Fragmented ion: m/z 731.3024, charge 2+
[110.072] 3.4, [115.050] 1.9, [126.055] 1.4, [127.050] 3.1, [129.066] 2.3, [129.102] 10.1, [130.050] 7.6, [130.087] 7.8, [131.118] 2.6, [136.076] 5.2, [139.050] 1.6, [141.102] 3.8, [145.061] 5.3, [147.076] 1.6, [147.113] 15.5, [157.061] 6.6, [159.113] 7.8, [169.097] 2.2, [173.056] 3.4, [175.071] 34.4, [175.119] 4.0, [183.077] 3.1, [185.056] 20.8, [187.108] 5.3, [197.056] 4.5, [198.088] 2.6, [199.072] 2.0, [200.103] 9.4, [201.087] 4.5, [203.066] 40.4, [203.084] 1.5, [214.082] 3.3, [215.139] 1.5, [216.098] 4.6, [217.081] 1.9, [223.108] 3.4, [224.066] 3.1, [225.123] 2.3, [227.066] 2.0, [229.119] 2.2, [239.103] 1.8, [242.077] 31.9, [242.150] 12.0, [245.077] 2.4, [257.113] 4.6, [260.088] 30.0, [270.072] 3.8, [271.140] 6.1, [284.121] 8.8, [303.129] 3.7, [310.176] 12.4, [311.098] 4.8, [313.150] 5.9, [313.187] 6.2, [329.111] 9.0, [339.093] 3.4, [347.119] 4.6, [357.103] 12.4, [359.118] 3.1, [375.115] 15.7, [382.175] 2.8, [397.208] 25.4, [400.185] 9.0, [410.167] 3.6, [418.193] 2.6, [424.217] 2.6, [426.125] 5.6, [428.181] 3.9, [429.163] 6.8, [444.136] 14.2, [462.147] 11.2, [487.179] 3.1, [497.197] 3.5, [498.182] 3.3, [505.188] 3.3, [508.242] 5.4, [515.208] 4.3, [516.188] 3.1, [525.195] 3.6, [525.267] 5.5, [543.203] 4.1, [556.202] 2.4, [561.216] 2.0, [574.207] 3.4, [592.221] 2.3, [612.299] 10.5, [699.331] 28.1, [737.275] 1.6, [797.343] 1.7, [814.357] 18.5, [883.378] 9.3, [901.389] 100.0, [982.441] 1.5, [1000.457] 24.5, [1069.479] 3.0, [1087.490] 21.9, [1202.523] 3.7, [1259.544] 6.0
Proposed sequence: DSGDSVSDSSQSYK
How sure: secure, 99%
Elemental formula: C57H88N16O29
Mass error: -0.0 ppm
Matched intensity: 72%
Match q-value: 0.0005
Source protein: Zinc finger protein 91 isoform X1 (LOC118278924, A0A9R0DHW4)
Order not shown by the fragments: D1-S2
Annotated peaks: 127.05 = internal SG-H2O, 129.10 = y1-H2O, 130.09 = y1-NH3, 136.08 = Y immonium, 145.06 = internal SG, 147.11 = y1, 159.11 = internal SV-CO, 169.10 = internal SV-H2O, 173.06 = internal GD, 175.07 = a2, 185.06 = b2-H2O, 187.11 = internal SV, 198.09 = internal SQ-H2O, 203.07 = b2, 216.10 = internal SQ, 242.08 = b3-H2O, 260.09 = b3, 303.13 = internal SSQ, 310.18 = y2, 347.12 = a4, 357.10 = b4-H2O, 375.12 = b4, 397.21 = y3, 444.14 = b5-H2O, 462.15 = b5, 508.24 = y4-NH3, 525.27 = y4, 543.20 = b6-H2O, 561.22 = b6, 612.30 = y5, 699.33 = y6, 814.36 = y7, 883.38 = y8-H2O, 901.39 = y8, 982.44 = y9-H2O, 1000.46 = y9, 1069.48 = y10-H2O, 1087.49 = y10, 1202.52 = y11, 1259.54 = y12

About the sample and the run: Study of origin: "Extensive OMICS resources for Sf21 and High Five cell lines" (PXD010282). Species listed for the study: Spodoptera frugiperda and Trichoplusia ni. Experimental condition: strain: Sf21; material: cells; extract: tryptic peptides, high pH reversed-phase prefractionated; method: MaxQuant Andromeda peak list, HCD FTMS. The peptides come from proteins digested with trypsin. Fragments with a clear isotope pattern were recalculated as singly charged ions.